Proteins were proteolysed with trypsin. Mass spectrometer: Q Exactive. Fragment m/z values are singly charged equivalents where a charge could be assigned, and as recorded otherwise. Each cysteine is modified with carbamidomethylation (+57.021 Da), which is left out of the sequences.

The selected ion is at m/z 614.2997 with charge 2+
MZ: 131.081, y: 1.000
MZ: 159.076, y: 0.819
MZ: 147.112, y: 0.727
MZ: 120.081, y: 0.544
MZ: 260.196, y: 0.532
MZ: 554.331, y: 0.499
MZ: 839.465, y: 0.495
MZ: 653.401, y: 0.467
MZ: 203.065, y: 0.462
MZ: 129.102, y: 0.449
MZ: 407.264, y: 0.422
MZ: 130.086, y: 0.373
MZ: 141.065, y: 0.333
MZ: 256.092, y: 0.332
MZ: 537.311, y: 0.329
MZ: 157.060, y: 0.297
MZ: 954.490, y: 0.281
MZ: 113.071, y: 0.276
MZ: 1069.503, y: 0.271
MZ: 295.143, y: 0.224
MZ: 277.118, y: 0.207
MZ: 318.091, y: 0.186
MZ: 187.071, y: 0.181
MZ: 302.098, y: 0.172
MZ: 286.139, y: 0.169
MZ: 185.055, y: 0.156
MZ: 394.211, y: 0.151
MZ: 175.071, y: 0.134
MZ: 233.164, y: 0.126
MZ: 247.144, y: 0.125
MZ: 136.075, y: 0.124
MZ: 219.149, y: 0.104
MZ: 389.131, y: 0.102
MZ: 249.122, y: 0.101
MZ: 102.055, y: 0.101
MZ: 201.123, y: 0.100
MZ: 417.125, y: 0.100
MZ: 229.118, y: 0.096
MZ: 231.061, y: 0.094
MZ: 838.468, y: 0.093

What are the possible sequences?
1. ASDDGEVFFLK, 99%

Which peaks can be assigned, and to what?
  102.055 Imm-E
  120.081 Imm-F
  129.102 y_1-18
  130.086 y_1-17
  131.081 a_2
  141.065 b_2-18
  147.112 y_1
  159.076 b_2
  175.071 int SD-28
  185.055 int SD-18
  187.071 int GE
  201.123 int EV-28
  203.065 int SD
  219.149 int VF-28
  229.118 int EV
  231.061 int DD
  247.144 int VF
  256.092 b_3-18
  260.196 y_2
  286.139 int GEV
  295.143 int FF
  302.098 int DGE
  318.091 int SDD
  389.131 b_4
  394.211 int VFF
  407.264 y_3
  417.125 int DDGE
  537.311 y_4-17
  554.331 y_4
  653.401 y_5
  839.465 y_7
  954.490 y_8

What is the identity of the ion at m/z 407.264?
The ion observed at m/z 407.264 is y_3. It represents the last 3 residues (FLK), charge 1+.